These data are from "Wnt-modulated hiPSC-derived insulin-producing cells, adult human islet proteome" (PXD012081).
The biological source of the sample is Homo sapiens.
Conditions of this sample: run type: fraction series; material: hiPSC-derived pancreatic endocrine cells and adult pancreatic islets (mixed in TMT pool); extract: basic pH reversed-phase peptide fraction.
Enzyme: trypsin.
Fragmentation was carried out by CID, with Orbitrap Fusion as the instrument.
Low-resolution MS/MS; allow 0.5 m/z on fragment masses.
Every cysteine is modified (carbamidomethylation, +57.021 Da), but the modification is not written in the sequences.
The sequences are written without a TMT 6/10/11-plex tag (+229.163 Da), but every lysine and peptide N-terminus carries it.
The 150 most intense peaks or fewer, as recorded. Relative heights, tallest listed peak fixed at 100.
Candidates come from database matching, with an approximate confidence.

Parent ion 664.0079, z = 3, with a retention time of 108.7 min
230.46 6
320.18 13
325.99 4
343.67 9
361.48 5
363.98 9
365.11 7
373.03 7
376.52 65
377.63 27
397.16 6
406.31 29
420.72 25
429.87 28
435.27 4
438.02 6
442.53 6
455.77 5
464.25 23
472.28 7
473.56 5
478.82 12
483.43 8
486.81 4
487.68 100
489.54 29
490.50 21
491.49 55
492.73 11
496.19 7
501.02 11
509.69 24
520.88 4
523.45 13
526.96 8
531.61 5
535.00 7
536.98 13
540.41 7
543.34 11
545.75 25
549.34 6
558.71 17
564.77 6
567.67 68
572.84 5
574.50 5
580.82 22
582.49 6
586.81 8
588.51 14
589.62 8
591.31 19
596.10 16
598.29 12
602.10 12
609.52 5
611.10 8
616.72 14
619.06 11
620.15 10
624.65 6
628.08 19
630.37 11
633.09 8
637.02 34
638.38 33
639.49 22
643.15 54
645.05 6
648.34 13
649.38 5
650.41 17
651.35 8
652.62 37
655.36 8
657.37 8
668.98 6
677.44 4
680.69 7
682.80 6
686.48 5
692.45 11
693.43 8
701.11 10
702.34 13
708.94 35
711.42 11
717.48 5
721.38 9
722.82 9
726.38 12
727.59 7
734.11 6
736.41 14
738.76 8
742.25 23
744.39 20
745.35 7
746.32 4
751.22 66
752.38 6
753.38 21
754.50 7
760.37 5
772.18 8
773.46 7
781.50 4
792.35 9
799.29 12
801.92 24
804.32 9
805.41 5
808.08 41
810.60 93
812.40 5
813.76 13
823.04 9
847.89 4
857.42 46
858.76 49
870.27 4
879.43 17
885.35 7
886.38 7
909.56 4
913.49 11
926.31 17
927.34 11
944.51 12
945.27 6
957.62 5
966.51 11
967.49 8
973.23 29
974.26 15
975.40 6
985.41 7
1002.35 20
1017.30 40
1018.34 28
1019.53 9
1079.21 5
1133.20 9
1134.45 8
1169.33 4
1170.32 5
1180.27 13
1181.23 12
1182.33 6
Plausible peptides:
1) ISLNSLCYGDM[Oxidation]DK: very strong, 99%
Molecular formula: C79[13C]8H142N18[15N]2O28S2; Precursor mass error: +3.3 ppm; Explained intensity: 29%; Backbone bonds with an ion: 10 of 12; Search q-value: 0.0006; Measured neutral mass: 1989.002 Da; Order not fixed by the main ion series: I1-L3
Identified fragments: 376.52 is y1, 487.68 is y6++, 491.49 is y2, 543.34 is b3, 567.67 is y7++, 638.38 is y3, 657.37 is b4, 726.38 is b5-H2O, 744.39 is b5, 745.35 is b5 M+1, 753.38 is y4, 754.50 is y4 M+1, 792.35 is y5-H2O, 808.08 is b12++, 810.60 is y5, 857.42 is b6, 1017.30 is b7, 1018.34 is b7 M+1